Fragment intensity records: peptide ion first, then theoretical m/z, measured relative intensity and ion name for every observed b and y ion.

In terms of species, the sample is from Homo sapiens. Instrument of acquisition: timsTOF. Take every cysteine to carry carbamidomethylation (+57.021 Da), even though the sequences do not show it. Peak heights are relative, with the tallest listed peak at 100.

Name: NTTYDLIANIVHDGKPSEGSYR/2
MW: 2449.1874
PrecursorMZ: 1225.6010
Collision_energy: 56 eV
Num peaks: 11
425.214 67 y3
482.236 56 y4
595.236 67 b5
795.363 40 y7
821.404 26 b7
980.480 30 y9
1095.506 33 y10
1232.565 44 y11
1331.634 68 y12
1355.695 61 b12
1629.798 100 y15

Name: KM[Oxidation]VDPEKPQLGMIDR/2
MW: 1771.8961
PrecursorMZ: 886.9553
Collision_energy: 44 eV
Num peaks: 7
490.233 100 b4
716.328 73 b6
929.487 53 y8
1057.582 66 y9
1182.619 9 b10
1186.625 20 y10
1283.678 53 y11

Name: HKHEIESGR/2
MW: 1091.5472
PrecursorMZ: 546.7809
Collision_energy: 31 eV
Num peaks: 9
319.172 47 y3
403.220 69 b3
448.215 67 y4
561.299 87 y5
645.347 9 b5
690.342 84 y6
827.401 100 y7
918.443 44 b8
955.496 35 y8

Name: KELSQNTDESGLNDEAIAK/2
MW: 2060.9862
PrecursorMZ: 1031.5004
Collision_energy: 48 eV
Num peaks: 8
586.320 57 b5
646.341 63 y6
700.362 65 b6
930.489 25 y9
1017.521 100 y10
1045.480 63 b9
1146.564 46 y11
1660.730 9 b15

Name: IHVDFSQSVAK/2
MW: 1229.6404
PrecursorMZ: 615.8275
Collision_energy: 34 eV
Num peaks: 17
218.150 42 y2
251.150 44 b2
317.218 64 y3
350.219 54 b3
404.250 82 y4
465.246 33 b4
612.314 31 b5
619.341 19 y6
699.346 17 b6
766.409 32 y7
827.405 28 b7
881.436 53 y8
914.437 33 b8
980.505 100 y9
1013.505 50 b9
1084.542 23 b10
1117.564 22 y10

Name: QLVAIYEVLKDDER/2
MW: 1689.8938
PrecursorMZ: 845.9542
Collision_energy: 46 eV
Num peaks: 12
304.162 100 y2
341.218 59 b3
412.255 56 b4
419.188 85 y3
525.340 31 b5
534.215 24 y4
662.310 51 y5
775.394 65 y6
874.463 59 y7
1003.505 66 y8
1166.569 17 y9
1449.758 9 y12